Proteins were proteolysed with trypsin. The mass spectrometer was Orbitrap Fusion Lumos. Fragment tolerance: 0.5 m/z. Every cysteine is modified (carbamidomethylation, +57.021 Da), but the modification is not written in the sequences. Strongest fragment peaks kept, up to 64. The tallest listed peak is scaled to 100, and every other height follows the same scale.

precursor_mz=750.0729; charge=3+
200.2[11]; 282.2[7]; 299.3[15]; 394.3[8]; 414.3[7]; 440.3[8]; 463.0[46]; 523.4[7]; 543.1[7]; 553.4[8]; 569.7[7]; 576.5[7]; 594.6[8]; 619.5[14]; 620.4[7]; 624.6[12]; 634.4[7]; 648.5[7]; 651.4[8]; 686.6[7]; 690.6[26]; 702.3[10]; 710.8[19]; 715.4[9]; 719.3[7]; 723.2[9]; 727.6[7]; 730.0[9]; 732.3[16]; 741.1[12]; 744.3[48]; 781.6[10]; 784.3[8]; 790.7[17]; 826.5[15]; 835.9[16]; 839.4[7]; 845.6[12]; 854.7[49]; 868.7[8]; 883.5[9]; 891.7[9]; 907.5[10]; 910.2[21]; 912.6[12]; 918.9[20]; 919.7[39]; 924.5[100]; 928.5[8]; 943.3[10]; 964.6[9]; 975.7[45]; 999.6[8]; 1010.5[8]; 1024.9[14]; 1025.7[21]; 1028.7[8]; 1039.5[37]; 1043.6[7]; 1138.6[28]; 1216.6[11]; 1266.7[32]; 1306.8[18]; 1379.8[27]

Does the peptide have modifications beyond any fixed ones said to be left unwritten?
The answer is no.

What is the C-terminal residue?
Arginine (R).

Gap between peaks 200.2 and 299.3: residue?
The residue mass of valine (V) is 99.1, which matches the gap of 99.1.

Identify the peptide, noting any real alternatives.
QAVLEGATVIQVDPHANKTTR
Chance of being right: 99%

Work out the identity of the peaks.
200.2 -> b2; 282.2 -> b3-NH3; 299.3 -> b3; 394.3 -> b4-H2O; 414.3 -> y7++; 463.0 -> y8++; 523.4 -> b5-H2O; 619.5 -> y5; 620.4 -> y5 iso1; 651.4 -> b7-H2O; 690.6 -> y12++ or y6; 744.3 -> parent-H2O+++; 781.6 -> y14-H2O++; 790.7 -> y14++; 845.6 -> y16-H2O++; 854.7 -> y16++; 907.5 -> y8-NH3; 910.2 -> y17-H2O++; 918.9 -> y17++; 924.5 -> y8; 964.6 -> b10-H2O; 975.7 -> y18++; 1024.9 -> y19++; 1028.7 -> b20-H2O++; 1039.5 -> y9; 1138.6 -> y10; 1266.7 -> y11; 1306.8 -> b13-H2O; 1379.8 -> y12

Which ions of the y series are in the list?
y5, y7, y8, y9, y10, y11, y12, y14, y16, y17, y18 and y19.

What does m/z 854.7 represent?
m/z 854.7 is identified as y16++, representing the last 16 residues (GATVIQVDPHANKTTR), charge 2+.

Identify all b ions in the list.
b2 and b3.